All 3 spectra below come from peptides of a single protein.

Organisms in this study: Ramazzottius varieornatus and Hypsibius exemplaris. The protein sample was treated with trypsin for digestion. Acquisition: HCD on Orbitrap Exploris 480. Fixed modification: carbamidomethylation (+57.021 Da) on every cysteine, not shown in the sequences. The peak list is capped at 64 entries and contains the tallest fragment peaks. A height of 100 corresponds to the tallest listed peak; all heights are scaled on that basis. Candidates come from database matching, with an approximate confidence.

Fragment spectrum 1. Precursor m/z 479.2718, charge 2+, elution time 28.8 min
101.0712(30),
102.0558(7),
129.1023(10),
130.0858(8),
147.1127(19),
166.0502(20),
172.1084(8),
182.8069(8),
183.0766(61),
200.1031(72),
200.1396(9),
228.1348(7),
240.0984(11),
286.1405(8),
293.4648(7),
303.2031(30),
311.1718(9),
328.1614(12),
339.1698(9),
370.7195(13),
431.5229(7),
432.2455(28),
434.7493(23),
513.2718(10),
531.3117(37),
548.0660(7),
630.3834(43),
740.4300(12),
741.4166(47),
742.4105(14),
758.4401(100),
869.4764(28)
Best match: AQQVVEGVK
Chance of being right: 0.99
Peak identities:
- y1, 147.1127
- y3, 303.2031
- y4, 432.2455
- y5, 531.3117
- y6, 630.3834
- y7, 758.4401
- b2, 200.1031
- b3, 328.1614
- y1-H2O, 129.1023
- y1-NH3, 130.0858
- y7-H2O, 740.4300
- y7-NH3, 741.4166
- y7-H2O^2, 370.7195
- y8-NH3, 869.4764
- y8-H2O^2, 434.7493
- b2-NH3, 183.0766
- a2, 172.1084
- int(QV-CO), 200.1396
- int(QV), 228.1348
- int(VEG), 286.1405
- immonium Q, 101.0712
- immonium E, 102.0558

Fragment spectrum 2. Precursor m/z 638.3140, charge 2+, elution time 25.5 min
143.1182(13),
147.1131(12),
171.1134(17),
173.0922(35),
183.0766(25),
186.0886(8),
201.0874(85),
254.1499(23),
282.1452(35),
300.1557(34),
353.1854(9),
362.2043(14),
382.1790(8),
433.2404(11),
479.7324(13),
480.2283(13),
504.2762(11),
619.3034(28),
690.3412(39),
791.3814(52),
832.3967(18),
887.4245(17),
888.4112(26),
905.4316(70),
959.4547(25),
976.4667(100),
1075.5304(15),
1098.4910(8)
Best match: EAVANTADAASQK
Chance of being right: 0.99
Peak identities:
- y1, 147.1131
- y3, 362.2043
- y4, 433.2404
- y5, 504.2762
- y6, 619.3034
- y7, 690.3412
- y8, 791.3814
- y9, 905.4316
- y10, 976.4667
- y11, 1075.5304
- b2, 201.0874
- b3, 300.1557
- y9-H2O, 887.4245
- y9-NH3, 888.4112
- y10-NH3, 959.4547
- y10-H2O^2, 479.7324
- y10-NH3^2, 480.2283
- b2-H2O, 183.0766
- b3-H2O, 282.1452
- b4-H2O, 353.1854
- a2, 173.0922
- int(AV-CO), 143.1182
- int(AV), 171.1134
- int(AN), 186.0886

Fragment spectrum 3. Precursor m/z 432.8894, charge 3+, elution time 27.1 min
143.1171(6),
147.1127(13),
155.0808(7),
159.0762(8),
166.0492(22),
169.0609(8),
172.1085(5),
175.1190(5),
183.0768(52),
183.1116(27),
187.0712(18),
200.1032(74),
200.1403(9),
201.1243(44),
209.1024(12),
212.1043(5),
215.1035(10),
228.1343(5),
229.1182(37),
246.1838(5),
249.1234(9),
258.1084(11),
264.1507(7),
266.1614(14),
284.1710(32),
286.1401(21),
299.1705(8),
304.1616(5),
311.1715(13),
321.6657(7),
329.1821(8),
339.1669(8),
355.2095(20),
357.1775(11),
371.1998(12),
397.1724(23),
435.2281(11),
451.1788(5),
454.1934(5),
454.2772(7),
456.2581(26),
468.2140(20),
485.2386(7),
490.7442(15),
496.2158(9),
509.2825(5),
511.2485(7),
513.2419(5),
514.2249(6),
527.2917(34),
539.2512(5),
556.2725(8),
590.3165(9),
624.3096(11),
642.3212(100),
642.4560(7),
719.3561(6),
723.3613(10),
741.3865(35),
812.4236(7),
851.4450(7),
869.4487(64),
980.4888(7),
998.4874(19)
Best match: AQVEGAVDATAHK
Chance of being right: 0.99
Peak identities:
- y1, 147.1127
- y2, 284.1710
- y3, 355.2095
- y4, 456.2581
- y5, 527.2917
- y5^2, 264.1507
- y6, 642.3212
- y6^2, 321.6657
- y7, 741.3865
- y7^2, 371.1998
- y8, 812.4236
- y9, 869.4487
- y9^2, 435.2281
- y10, 998.4874
- b2, 200.1032
- b3, 299.1705
- b5, 485.2386
- b6, 556.2725
- y2-H2O, 266.1614
- y5-H2O, 509.2825
- y6-H2O, 624.3096
- y9-H2O, 851.4450
- y10-H2O, 980.4888
- y10-H2O^2, 490.7442
- b2-NH3, 183.0768
- b5-NH3, 468.2140
- b6-NH3, 539.2512
- a2, 172.1085
- int(EG-CO), 159.0762
- int(EG-H2O), 169.0609
- int(EG), 187.0712
- int(QV-CO), 200.1403
- int(VE-CO), 201.1243
- int(AH), 209.1024
- int(VD), 215.1035
- int(QV), 228.1343
- int(VE), 229.1182
- int(EGA), 258.1084
- int(VEG), 286.1401
- int(QVE-H2O), 339.1669
- int(QVE), 357.1775

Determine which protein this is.
Uncharacterized protein (BV898_09756, A0A1W0WLN1, Hypsibius exemplaris).

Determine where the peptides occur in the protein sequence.
AQVEGAVDATAHK (122-134), AQQVVEGVK (197-205), EAVANTADAASQK (512-524).

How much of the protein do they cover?
That is 35 of 641 residues, so 5%.